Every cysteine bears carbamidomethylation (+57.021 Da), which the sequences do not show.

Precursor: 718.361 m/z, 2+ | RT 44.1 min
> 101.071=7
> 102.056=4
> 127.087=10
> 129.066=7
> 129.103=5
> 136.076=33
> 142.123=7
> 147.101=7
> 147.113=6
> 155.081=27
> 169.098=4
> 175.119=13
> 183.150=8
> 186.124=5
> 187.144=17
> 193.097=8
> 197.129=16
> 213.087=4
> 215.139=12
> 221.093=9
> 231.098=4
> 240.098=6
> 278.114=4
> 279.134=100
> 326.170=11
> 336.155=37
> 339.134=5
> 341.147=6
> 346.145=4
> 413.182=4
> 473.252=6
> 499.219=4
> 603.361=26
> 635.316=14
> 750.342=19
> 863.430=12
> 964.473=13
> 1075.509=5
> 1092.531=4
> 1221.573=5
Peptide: LTEQTLDSCQLK 0.99
Modified residues: only the fixed ones; Elemental formula: C59H102N16O23S; Calculated mass: 1434.7024 Da; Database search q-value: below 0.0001; Protein: Uncharacterized protein (CHLRE_14g611100v5, A0A2K3CX87); Observed mass: 1434.707 Da; Residues the ladder does not order: L1-T2, S8-L11
Fragment ions: imm(Q) at 101.071, imm(E) at 102.056, y1-H2O+ at 129.103, y1+ at 147.113, a2+ at 187.144, b2-H2O+ at 197.129, b2+ at 215.139, b3-H2O+ at 326.170, y5+ at 635.316, y6+ at 750.342, y7+ at 863.430, y8+ at 964.473, y9-NH3+ at 1075.509, y9+ at 1092.531, y10+ at 1221.573

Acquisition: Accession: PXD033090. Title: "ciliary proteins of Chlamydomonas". The sample was sourced from Chlamydomonas reinhardtii. Recorded for this sample: strain: 21gr (CC-1690, mt+); genotype: wild type; material: cilia. Protease for the digest: trypsin. Mass spectrometer Q Exactive HF, fragmentation HCD.